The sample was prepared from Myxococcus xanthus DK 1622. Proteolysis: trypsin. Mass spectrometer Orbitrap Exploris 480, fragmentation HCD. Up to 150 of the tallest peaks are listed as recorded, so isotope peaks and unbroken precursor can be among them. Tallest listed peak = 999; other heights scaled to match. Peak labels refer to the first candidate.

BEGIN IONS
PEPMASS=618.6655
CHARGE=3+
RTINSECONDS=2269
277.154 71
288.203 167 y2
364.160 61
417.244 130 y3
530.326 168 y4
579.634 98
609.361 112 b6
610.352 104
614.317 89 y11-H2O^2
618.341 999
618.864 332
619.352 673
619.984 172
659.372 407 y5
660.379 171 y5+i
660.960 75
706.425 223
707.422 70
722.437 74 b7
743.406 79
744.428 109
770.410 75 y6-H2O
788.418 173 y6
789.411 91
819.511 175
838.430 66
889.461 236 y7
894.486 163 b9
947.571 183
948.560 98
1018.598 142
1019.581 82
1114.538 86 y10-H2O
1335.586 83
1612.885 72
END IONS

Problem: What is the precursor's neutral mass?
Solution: 1852.975 Da, where the mass equals 3 times (m/z − 1.00728).

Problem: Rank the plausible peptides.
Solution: VPIEGLLDGATEELELR (very strong, 99%)

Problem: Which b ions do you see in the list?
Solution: b6, b7 and b9.

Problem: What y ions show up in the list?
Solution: y2, y3, y4, y5, y6 and y7.